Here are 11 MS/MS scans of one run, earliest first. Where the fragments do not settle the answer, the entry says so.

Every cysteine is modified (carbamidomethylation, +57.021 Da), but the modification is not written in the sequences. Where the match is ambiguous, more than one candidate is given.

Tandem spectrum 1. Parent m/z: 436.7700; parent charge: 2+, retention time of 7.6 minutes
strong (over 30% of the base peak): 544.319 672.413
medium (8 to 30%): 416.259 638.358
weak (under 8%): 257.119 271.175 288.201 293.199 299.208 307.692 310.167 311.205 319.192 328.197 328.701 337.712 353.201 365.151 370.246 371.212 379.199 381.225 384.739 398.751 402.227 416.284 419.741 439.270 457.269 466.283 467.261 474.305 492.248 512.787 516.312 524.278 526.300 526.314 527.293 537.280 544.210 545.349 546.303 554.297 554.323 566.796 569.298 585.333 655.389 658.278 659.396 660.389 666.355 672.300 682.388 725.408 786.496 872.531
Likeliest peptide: SIKQQLR
Conf.: high, 99%
Alternative assignments: none
Identified fragments: 271.175 = y2-NH3; 288.201 = y2; 311.205 = b3-H2O; 328.197 = y5-NH3++; 370.246 = internal IKQ; 384.739 = y6-NH3++; 416.259 = y3; 439.270 = b4-H2O; 457.269 = b4; 527.293 = y4-NH3; 544.319 = y4; 585.333 = b5; 655.389 = y5-NH3; 672.413 = y5; 872.531 = precursor

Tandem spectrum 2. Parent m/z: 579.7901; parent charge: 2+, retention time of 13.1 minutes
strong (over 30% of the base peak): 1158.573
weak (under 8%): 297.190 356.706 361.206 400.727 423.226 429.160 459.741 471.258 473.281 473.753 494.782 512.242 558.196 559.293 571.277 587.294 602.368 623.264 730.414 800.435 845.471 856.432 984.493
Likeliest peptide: [Gln->pyro-Glu]-QTTDEKLNAR
Conf.: high, 99%
Alternative assignments: none
Identified fragments: 356.706 = y6-H2O++; 423.226 = y7++; 429.160 = b4; 473.281 = y4; 473.753 = y8++; 558.196 = b5; 571.277 = precursor-NH3++; 730.414 = y6; 1158.573 = precursor

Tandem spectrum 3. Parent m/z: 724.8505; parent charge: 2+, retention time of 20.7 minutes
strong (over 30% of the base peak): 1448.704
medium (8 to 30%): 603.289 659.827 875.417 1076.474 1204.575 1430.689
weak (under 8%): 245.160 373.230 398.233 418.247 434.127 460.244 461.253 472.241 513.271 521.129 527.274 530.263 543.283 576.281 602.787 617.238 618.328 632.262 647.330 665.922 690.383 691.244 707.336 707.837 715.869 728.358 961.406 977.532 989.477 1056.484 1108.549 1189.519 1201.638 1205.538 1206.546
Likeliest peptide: MIKSDAIDDTDPK
Conf.: fairly high, 90%
Alternative assignments: none
Identified fragments: 373.230 = b3; 460.244 = y4; 602.787 = y11++; 989.477 = b9; 1076.474 = y10; 1204.575 = y11; 1205.538 = b11; 1206.546 = b11 13C; 1448.704 = precursor

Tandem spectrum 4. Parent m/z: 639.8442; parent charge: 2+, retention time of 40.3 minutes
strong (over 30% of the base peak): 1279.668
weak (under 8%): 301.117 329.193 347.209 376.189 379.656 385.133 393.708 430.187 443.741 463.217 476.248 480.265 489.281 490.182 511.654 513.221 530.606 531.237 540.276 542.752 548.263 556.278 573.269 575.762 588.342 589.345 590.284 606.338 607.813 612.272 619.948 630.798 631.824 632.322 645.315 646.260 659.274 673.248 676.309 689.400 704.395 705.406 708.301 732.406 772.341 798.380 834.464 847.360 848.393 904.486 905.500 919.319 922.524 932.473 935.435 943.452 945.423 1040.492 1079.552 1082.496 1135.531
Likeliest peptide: AKFENPQGFIK
Conf.: fairly high, 90%
Alternative assignments: none
Identified fragments: 329.193 = b3-H2O; 347.209 = b3; 393.708 = y7-NH3++; 476.248 = b4; 540.276 = y9++; 573.269 = b5-NH3; 590.284 = b5; 689.400 = y6; 798.380 = b7-NH3; 932.473 = y8; 1079.552 = y9

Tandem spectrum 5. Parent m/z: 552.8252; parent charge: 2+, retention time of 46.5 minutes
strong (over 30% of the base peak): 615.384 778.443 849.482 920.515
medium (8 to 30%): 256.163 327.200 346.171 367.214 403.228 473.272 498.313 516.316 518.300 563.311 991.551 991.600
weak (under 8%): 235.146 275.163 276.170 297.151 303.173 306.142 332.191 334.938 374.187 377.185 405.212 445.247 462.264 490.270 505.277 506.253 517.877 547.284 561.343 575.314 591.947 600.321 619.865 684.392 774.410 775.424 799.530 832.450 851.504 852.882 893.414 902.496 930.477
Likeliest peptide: LAAAYVLAGQK
Conf.: high, 99%
Alternative assignments: none
Identified fragments: 256.163 = b3; 306.142 = internal AAY; 327.200 = b4; 332.191 = y3; 403.228 = y4; 405.212 = internal AAYV; 490.270 = b5; 516.316 = y5; 615.384 = y6; 778.443 = y7; 832.450 = y8-NH3; 849.482 = y8; 920.515 = y9; 991.551 = y10

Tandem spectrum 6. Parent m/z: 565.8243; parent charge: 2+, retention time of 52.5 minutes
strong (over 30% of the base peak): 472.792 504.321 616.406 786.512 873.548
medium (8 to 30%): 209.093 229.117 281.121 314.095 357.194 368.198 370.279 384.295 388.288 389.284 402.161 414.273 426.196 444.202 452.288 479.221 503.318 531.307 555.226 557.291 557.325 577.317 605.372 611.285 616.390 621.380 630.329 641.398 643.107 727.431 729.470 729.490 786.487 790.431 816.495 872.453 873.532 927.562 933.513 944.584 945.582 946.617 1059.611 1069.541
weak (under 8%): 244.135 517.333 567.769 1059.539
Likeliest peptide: ADNTLIKDLK
Conf.: high, 98%
Alternative assignments: none
Identified fragments: 402.161 = b4; 472.792 = y8++; 503.318 = y4; 616.406 = y5; 729.490 = y6; 927.562 = y8-NH3; 944.584 = y8; 945.582 = y8 13C; 1059.611 = y9

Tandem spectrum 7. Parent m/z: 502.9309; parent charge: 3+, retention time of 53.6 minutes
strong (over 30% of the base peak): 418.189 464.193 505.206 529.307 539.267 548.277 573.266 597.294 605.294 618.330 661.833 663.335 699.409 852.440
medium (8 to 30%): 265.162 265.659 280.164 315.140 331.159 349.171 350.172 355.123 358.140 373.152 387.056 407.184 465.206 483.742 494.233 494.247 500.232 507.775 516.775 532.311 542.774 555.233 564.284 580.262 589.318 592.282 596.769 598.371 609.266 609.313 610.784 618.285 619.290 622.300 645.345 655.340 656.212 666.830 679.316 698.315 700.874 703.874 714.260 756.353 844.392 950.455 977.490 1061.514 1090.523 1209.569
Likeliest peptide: ALLDQNFIKDDSK
Conf.: high, 99%
Alternative assignments: none
Identified fragments: 331.159 = y3-H2O; 349.171 = y3; 464.193 = y4; 483.742 = y8++; 505.206 = internal DQNF; 539.267 = y9-NH3++; 592.282 = y5; 596.769 = y10-NH3++; 605.294 = y10++; 655.340 = b6; 661.833 = y11++; 852.440 = y7; 1209.569 = y10

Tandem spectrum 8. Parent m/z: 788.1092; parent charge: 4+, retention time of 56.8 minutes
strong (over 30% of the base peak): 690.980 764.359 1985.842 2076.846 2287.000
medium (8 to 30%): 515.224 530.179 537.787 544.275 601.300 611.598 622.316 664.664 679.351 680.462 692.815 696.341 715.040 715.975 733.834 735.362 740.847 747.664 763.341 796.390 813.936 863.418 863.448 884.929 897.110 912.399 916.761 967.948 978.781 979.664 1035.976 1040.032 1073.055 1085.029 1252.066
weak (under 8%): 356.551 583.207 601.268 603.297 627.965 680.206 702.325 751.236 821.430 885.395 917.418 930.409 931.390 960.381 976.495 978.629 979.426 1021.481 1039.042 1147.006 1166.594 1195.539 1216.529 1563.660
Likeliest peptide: GCPSLDADKDGVLDKDDDCPLVYGPADNK
Conf.: fairly high, 90%
Alternative assignments: none
Identified fragments: 515.224 = b5; 544.275 = y5; 601.268 = b17+++; 601.300 = y6; 764.359 = y7; 863.418 = y8; 916.761 = y25+++; 967.948 = y17++; 976.495 = y9; 1216.529 = y22-NH3++; 1252.066 = y23-NH3++; 2076.846 = b19; 2287.000 = b21

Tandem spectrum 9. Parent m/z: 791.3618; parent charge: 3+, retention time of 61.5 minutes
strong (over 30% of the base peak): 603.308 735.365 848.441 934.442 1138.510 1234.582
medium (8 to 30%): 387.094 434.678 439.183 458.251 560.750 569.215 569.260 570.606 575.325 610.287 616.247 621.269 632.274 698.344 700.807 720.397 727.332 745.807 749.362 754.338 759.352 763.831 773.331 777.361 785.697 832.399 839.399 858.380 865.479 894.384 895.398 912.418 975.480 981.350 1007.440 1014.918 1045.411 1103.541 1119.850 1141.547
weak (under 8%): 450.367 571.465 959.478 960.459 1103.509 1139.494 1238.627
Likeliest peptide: VIENFMIQSGDPEGTGSGDAGYK
Conf.: fairly high, 90%
Alternative assignments: none
Identified fragments: 560.750 = y12-H2O++; 575.325 = a5; 603.308 = b5; 610.287 = y6; 754.338 = y8; 785.697 = precursor-NH3+++; 894.384 = y10-H2O; 912.418 = y10; 975.480 = b8; 1007.440 = y20-NH3++; 1138.510 = y12; 1234.582 = b11

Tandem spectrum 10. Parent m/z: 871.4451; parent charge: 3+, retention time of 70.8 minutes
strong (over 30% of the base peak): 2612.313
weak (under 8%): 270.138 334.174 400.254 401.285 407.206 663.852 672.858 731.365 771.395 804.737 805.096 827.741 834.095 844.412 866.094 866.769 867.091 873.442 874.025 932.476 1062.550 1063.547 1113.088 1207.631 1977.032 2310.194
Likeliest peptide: NSTSVFINYKDSNEPRPFDILR
Conf.: low, 60%
Alternative assignments: something unlisted - low, 40%
Identified fragments: 401.285 = y3; 663.852 = y11-NH3++; 731.365 = b7-H2O; 932.476 = y15++; 1062.550 = y17++; 1977.032 = y16; 2310.194 = y19; 2612.313 = precursor

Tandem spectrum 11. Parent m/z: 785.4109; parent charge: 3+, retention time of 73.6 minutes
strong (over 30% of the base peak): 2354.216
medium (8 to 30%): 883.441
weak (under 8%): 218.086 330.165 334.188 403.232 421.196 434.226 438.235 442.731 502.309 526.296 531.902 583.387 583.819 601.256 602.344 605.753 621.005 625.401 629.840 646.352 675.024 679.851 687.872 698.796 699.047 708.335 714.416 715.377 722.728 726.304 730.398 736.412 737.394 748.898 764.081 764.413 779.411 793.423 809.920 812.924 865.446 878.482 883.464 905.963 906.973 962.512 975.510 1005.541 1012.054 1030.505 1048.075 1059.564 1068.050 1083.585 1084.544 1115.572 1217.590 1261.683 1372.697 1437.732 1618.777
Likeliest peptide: TSLEIWKDALTNVM[Oxidation]PHVEVR
Conf.: fairly high, 90%
Alternative assignments: none
Identified fragments: 403.232 = y3; 526.296 = b5-H2O; 629.840 = b11++; 736.412 = y6; 764.081 = precursor-CH4SO+++; 764.413 = precursor-CH4SO+++ 13C; 779.411 = precursor-H2O+++; 809.920 = b14++; 812.924 = y14++; 865.446 = y7-H2O; 883.441 = y7; 905.963 = y15++; 962.512 = y16++; 1083.585 = y18++; 1372.697 = b12; 2354.216 = precursor

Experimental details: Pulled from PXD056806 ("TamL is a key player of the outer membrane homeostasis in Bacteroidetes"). Sample origin: Flavobacterium johnsoniae. Sample details: medium: CYE medium. Peptides were produced with trypsin as the protease. What were the spectra measured on? timsTOF Pro.